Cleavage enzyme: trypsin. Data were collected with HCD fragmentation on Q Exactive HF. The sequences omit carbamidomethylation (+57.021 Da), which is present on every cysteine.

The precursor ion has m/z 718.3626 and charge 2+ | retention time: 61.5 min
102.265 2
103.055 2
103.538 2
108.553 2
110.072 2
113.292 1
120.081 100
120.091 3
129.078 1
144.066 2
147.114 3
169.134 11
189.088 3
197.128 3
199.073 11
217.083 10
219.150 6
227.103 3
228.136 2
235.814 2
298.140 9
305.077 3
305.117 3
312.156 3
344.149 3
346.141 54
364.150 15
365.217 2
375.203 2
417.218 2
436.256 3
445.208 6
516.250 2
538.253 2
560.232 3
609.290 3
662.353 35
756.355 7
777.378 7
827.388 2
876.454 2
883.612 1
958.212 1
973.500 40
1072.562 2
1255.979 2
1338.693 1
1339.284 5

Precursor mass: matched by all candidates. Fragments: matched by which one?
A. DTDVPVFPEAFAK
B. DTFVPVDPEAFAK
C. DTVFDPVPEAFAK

B fits best.

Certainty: high
Annotation: 147.11 is y1, 365.22 is y3, 436.26 is y4, 662.35 is y6, 777.38 is y7, 876.45 is y8, 973.50 is y9, 1072.56 is y10, 217.08 is b2, 364.15 is b3, 199.07 is b2-H2O, 346.14 is b3-H2O, 445.21 is b4-H2O, 756.36 is b7-H2O, 189.09 is a2, 169.13 is int(VP-CO), 197.13 is int(VP), 227.10 is int(PE), 298.14 is int(PEA), 312.16 is int(PVD), 516.25 is int(PEAFA), 538.25 is int(PVDPE), 609.29 is int(PVDPEA), 120.08 is immonium F